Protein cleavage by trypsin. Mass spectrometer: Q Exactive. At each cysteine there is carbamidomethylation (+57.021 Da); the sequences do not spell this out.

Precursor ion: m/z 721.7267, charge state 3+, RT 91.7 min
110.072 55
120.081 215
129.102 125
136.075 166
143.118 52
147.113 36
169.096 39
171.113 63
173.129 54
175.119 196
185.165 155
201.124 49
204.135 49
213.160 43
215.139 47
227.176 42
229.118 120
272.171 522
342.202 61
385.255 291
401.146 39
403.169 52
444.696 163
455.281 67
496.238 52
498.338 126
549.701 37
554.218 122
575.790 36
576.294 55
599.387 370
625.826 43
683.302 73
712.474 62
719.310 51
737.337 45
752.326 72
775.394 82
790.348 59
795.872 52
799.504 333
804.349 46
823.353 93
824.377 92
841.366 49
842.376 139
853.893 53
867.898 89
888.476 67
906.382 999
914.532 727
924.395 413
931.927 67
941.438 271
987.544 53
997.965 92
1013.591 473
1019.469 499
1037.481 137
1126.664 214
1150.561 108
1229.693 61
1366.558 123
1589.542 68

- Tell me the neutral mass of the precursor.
  Neutral mass = 3 × (m/z − 1.00728) = 2162.158 Da.

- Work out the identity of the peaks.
  175.119 is y1 | 272.171 is y2 | 385.255 is y3 | 498.338 is y4 | 599.387 is y5 | 712.474 is y6 | 799.504 is y7 | 914.532 is y8 | 1013.591 is y9 | 1126.664 is y10 | 554.218 is b5 | 752.326 is b7 | 823.353 is b8 | 924.395 is b9 | 1037.481 is b10 | 1150.561 is b11 | 575.790 is b11(2+) | 403.169 is b8-H2O(2+) | 906.382 is b9-H2O | 1019.469 is b10-H2O | 173.129 is internal SL-CO | 185.165 is internal LV-CO | 201.124 is internal SL | 213.160 is internal LV | 215.139 is internal TI | 227.176 is internal IL | 110.072 is H immonium

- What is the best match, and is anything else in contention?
  HDVDSPTATILVDSLTLIPR [99%]

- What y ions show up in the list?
  y1, y2, y3, y4, y5, y6, y7, y8, y9 and y10.

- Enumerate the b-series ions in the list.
  b5, b7, b8, b9, b10 and b11.

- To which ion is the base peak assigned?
  The annotation at m/z 906.382 is b9-H2O, which stands for the first 9 residues (HDVDSPTAT), charge 1+ after loss of water.